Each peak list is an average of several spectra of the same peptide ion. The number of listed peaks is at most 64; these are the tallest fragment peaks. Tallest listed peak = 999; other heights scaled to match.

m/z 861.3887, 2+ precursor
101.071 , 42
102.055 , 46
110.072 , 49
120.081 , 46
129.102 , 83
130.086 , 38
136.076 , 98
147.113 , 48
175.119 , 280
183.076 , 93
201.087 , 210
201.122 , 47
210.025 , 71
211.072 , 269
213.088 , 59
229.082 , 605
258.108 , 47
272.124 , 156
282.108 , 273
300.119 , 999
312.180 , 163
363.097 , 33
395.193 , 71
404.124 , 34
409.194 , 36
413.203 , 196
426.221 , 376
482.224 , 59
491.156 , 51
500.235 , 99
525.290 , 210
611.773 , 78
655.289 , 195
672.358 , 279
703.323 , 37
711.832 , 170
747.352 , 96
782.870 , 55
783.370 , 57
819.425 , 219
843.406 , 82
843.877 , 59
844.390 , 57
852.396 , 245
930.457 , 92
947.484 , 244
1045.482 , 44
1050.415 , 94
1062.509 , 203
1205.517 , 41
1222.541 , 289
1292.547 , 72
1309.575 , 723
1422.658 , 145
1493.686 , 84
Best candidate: [+42.0106]-DAALSC[+57.0215]DQFFVNHR
Reliability: 0.99
Theoretical neutral mass: 1720.7628 Da
Explained intensity: 88%
Protein: Small ribosomal subunit protein uS2 (rpsB, P0A7V0)
Residues: 82-95
Peak labels: 101.071 is Q immonium | 110.072 is H immonium | 120.081 is F immonium | 175.119 is y1 | 201.087 is a2 | 201.122 is internal-LS | 211.072 is b2-H2O | 229.082 is b2 | 272.124 is a3 | 282.108 is b3-H2O | 300.119 is b3 | 312.180 is y2 | 363.097 is internal-SC[+57.0215]D | 395.193 is b4-H2O | 404.124 is internal-C[+57.0215]DQ | 409.194 is y3-NH3 | 413.203 is b4 | 426.221 is y3 | 482.224 is b5-H2O | 491.156 is internal-SC[+57.0215]DQ | 500.235 is b5 | 525.290 is y4 | 611.773 is y9++ | 655.289 is y10++ | 672.358 is y5 | 703.323 is y11-NH3++ | 711.832 is y11++ | 747.352 is y12++ | 782.870 is y13++ | 783.370 is y13++ iso1 | 819.425 is y6 | 930.457 is y7-NH3 | 947.484 is y7 | 1045.482 is y8-NH3 | 1050.415 is b9 | 1062.509 is y8 | 1205.517 is y9-NH3 | 1222.541 is y9 | 1292.547 is y10-NH3 | 1309.575 is y10 | 1422.658 is y11 | 1493.686 is y12

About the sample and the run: Source organism: Escherichia coli. Fragmentation method: HCD.